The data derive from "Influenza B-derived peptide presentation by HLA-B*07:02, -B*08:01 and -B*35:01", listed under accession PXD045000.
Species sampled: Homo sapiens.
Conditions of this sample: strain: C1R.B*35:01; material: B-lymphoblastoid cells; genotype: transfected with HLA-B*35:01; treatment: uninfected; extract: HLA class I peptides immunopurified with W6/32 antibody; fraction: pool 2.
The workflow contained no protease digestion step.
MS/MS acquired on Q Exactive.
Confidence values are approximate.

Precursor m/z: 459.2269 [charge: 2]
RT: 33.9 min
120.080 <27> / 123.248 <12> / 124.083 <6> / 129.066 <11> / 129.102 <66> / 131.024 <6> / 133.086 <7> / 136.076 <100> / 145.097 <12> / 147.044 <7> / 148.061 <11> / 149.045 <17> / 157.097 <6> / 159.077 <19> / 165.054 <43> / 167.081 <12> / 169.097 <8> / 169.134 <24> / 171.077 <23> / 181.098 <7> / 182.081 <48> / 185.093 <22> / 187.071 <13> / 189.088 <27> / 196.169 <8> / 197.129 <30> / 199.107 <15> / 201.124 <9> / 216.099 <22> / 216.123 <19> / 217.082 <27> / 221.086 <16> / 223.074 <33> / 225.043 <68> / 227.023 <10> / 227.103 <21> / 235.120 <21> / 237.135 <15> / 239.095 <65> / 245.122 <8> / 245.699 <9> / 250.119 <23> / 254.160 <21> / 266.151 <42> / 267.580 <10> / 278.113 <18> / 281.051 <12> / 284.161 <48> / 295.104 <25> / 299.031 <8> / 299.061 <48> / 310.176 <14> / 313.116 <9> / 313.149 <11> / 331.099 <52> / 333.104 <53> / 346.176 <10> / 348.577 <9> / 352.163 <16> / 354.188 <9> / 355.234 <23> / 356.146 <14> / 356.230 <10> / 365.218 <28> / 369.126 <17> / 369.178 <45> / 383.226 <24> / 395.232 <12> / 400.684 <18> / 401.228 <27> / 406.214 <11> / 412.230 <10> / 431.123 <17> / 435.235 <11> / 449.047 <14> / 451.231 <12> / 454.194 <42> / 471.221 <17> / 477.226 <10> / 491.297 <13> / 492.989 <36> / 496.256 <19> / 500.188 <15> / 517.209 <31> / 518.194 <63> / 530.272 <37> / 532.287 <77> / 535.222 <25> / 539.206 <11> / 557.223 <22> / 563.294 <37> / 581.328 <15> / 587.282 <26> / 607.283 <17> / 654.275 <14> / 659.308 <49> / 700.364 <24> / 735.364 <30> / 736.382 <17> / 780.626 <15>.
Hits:
1. VPSVPTNGM[+15.9949] - 98%
Molecular formula: C38H64N10O14S | Calculated monoisotopic mass: 916.4324 Da | Matched intensity: 19% | Cleavages seen: 5 of 8 | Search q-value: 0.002 | Order taken from the database: V1-P2, P5-T6, G8-M9
Peak identities:
223.074: y2+
535.222: y5+
197.129: b2+
284.161: b3+
383.226: b4+
581.328: b6+
159.077: y2-CH4SO+
471.221: y5-CH4SO+
517.209: y5-H2O+
518.194: y5-NH3+
266.151: b3-H2O+
365.218: b4-H2O+
735.364: b8-NH3+
169.134: a2+
355.234: a4+